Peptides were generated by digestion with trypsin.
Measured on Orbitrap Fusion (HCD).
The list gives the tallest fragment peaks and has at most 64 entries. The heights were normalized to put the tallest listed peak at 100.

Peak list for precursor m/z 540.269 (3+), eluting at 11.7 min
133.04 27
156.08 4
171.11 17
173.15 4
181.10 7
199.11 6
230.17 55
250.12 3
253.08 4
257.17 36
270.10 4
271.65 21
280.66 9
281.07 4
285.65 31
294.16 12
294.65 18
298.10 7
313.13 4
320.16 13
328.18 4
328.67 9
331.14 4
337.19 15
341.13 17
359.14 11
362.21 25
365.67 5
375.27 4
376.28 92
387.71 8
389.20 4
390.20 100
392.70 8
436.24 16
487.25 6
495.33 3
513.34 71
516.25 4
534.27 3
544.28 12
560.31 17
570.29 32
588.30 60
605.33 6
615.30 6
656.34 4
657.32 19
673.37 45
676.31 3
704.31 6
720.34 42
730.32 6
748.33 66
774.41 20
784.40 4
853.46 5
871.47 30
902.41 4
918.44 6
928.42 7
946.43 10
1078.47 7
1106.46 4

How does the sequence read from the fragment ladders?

Charge 3+ and m/z 540.269 put the neutral mass of the precursor at 1617.785 Da.

In the y series, reading runs from the C-terminus and begins at water plus a proton (19.018):
y1 376.28: +357.26 = K(+229.16)
y2 513.34: +137.06 = H
y3 673.37: +160.03 = C(+57.02)
y4 774.41: +101.04 = T
y5 871.47: +97.06 = P
The whole peptide (MH+) lies 747.32 above the last y ion, matching residues not identified by this step

The b ions, taken from the N-terminus, build up from a proton (1.007):
b1 390.20: +389.19 = C(+57.02) with the terminal +229.16
b2 487.25: +97.05 = P
b3 588.30: +101.05 = T
b4 748.33: +160.03 = C(+57.02)
b6 946.43: +198.10 = a mass that would fit P + T
b7 1106.46: +160.03 = C(+57.02)
Final b -> MH+ less water: 494.32 = a mass that would fit H + K(+229.16)

The matched sequence, [+229.1629]-C[+57.0215]PTC[+57.0215]PTC[+57.0215]HK[+229.1629], has a theoretical mass of 1617.783 Da.

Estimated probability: 99%
Peak identities: [(133.04, "immonium C(cam)"), (171.11, "PT-CO internal"), (181.10, "PT-H2O internal"), (199.11, "PT internal"), (230.17, "whole tag"), (257.17, "y2²⁺"), (270.10, "C[+57.0215]H-CO internal"), (298.10, "C[+57.0215]H internal"), (328.67, "y3-NH3²⁺"), (337.19, "y3²⁺"), (341.13, "PTC[+57.0215]-H2O internal"), (359.14, "PTC[+57.0215] internal"), (362.21, "a1"), (376.28, "y1"), (387.71, "y4²⁺"), (390.20, "b1"), (436.24, "y5²⁺"), (487.25, "b2"), (495.33, "y2-H2O"), (513.34, "y2"), (516.25, "y6²⁺"), (534.27, "parent-H2O³⁺"), (560.31, "a3"), (570.29, "b3-H2O"), (588.30, "b3"), (615.30, "y8²⁺"), (656.34, "y3-NH3"), (673.37, "y3"), (720.34, "a4"), (730.32, "b4-H2O"), (748.33, "b4"), (774.41, "y4"), (853.46, "y5-H2O"), (871.47, "y5"), (918.44, "a6"), (928.42, "b6-H2O"), (946.43, "b6"), (1078.47, "a7"), (1106.46, "b7")]